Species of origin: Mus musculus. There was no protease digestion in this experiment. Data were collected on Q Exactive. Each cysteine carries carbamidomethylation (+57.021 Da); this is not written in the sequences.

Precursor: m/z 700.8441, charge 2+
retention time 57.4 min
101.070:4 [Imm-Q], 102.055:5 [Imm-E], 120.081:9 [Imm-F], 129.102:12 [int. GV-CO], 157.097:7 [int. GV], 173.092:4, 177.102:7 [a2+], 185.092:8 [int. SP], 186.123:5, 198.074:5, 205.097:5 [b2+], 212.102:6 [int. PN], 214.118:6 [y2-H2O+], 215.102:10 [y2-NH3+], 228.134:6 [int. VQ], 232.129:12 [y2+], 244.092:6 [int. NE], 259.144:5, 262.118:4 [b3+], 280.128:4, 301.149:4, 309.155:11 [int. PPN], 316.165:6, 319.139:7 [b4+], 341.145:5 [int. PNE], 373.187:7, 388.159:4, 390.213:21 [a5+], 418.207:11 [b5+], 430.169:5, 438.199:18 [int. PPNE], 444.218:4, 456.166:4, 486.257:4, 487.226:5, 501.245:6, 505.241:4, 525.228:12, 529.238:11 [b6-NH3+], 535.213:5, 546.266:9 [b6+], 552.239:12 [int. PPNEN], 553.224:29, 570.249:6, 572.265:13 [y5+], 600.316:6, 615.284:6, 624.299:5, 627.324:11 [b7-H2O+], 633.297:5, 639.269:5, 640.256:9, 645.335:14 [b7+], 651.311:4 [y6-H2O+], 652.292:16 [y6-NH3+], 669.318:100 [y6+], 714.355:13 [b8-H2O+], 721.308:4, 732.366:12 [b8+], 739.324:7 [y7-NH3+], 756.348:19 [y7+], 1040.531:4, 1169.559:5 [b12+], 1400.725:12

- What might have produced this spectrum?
  GFGGVQVSPPNENV (99%)

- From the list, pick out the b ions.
  b2, b3, b4, b5, b6, b7, b8 and b12.